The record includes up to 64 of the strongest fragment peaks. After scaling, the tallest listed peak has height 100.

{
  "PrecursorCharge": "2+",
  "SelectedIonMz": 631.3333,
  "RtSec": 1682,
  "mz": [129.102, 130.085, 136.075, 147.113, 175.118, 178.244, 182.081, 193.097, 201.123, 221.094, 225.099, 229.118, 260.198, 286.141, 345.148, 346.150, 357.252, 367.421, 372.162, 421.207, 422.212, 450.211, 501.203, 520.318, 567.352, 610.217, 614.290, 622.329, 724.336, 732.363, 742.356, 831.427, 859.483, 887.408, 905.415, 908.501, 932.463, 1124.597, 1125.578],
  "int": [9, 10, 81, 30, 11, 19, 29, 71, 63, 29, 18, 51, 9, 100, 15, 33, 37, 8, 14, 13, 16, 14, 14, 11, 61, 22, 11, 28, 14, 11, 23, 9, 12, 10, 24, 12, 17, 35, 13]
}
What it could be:
1) HSEFIQYPIK [0.99]
Chemical formula: C60H88N14O16
Calculated mass: 1260.6503 Da
Precursor mass error: +1.4 ppm
Share of listed intensity explained: 36%
Bond coverage: 8 of 9
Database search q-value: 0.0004
Explained peaks:
ion	m/z
Imm-Y	136.075
y3	357.252
y9	1124.597
y1	147.113
parent-H2O(2+)	622.329
b7	905.415
b6	742.356
b2	225.099
b6-H2O	724.336
b4	501.203
y4	520.318
b5	614.290
b7-H2O	887.408
y1-NH3	130.085
y1-H2O	129.102
y2	260.198

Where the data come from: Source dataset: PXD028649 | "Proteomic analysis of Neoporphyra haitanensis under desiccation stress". Species sampled: Pyropia haitanensis. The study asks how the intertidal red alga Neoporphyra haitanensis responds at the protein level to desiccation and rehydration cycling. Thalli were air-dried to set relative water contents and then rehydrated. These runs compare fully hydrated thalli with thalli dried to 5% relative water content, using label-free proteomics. Recorded for this sample: material: thalli; treatment: desiccation to 5% relative water content. Proteolysis: trypsin. Acquired on Orbitrap Fusion Lumos with HCD.